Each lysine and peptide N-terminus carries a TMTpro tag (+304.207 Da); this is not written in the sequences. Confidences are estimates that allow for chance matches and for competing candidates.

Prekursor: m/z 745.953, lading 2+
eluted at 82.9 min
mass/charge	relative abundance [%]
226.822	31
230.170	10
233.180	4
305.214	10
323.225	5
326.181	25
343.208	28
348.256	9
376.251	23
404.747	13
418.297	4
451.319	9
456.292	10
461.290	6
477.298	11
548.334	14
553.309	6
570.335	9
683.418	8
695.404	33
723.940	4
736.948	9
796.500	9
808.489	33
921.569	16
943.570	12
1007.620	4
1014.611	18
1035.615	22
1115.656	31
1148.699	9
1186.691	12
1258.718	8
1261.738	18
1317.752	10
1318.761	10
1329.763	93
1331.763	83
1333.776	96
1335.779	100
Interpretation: ATAFLLNIPAR
Reliability: 99%
Monoisotopic mass: 1489.8941 Da | Intensity explained: 40% | Backbone bonds with an ion: 8 of 10 | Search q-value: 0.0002 | Protein: YusX protein (yusX, Q6MHE7) | Residues: 460-470 | Taxon: Bdellovibrio bacteriovorus | Observed mass: 1489.891 Da | Order taken from the database: P9-R11
Peak assignments: 343.208 y3, 456.292 y4, 570.335 y5, 683.418 y6, 796.500 y7, 943.570 y8, 1014.611 y9, 1115.656 y10, 376.251 b1, 477.298 b2, 548.334 b3, 695.404 b4, 808.489 b5, 921.569 b6, 1035.615 b7, 1148.699 b8, 326.181 y3-NH3, 553.309 y5-NH3, 348.256 a1, 1007.620 a7, 736.948 precursor-H2O(2+), 305.214 intact tag

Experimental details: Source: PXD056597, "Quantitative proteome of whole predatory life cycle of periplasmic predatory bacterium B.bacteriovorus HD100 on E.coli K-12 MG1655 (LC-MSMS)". The sample was taken from Bdellovibrio bacteriovorus HD100. Experimental condition: strain: HD100 and K-12 MG1655; material: cell pellet; genotype: wild type; medium: Ca/HEPES buffer. The sample was digested using trypsin. Measured on Orbitrap Fusion Lumos.